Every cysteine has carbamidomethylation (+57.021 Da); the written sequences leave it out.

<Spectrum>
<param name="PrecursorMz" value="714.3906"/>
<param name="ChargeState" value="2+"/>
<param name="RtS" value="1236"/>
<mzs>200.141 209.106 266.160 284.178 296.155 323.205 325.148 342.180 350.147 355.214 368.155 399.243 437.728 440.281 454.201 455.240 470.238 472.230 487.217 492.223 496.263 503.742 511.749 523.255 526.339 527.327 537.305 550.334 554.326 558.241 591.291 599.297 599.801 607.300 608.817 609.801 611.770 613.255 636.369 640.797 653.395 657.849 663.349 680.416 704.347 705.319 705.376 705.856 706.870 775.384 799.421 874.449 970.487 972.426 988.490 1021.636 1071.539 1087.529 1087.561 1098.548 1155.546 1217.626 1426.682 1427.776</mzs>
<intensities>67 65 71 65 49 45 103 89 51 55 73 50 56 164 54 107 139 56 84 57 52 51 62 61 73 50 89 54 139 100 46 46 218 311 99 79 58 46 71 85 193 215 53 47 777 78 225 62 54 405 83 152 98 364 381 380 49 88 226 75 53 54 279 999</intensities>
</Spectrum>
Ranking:
#1 LVQVNVAPHDAHK (prob. 99%)
PTMs: none
Elemental formula: C63H102N20O18
Theoretical neutral mass: 1426.7681 Da
Matched intensity: 60%
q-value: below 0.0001
Source protein: Myo-inositol catabolism protein IolD (iolD, A0A0H3C735)
Position in protein: 324-336
Neutral mass: 1426.767 Da
Order not fixed by the main ion series: V2-Q3, A11-K13
Annotated peaks:
* 1427.776 = precursor
* 704.347 = y6
* 775.384 = y7
* 988.490 = y9
* 607.300 = y5
* 1087.561 = y10
* 705.376 = precursor-H2O^2
* 599.801 = y11-NH3^2
* 657.849 = y12^2
* 653.395 = b6
* 440.281 = b4
* 874.449 = y8
* 470.238 = y4
* 554.326 = b5
* 558.241 = int PHDAH
* 970.487 = y9-H2O
* 537.305 = b5-NH3
* 266.160 = y2-H2O
* 636.369 = b6-NH3
* 437.728 = y8^2
* 355.214 = y3
* 350.147 = int PHD
* 323.205 = b3-H2O

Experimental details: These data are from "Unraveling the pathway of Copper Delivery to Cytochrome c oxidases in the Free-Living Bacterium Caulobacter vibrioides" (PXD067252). The origin of the sample is Caulobacter vibrioides NA1000. Experimental condition: strain: NA1000; material: whole cells. Digestion protease: trypsin. Instrument | timsTOF Pro.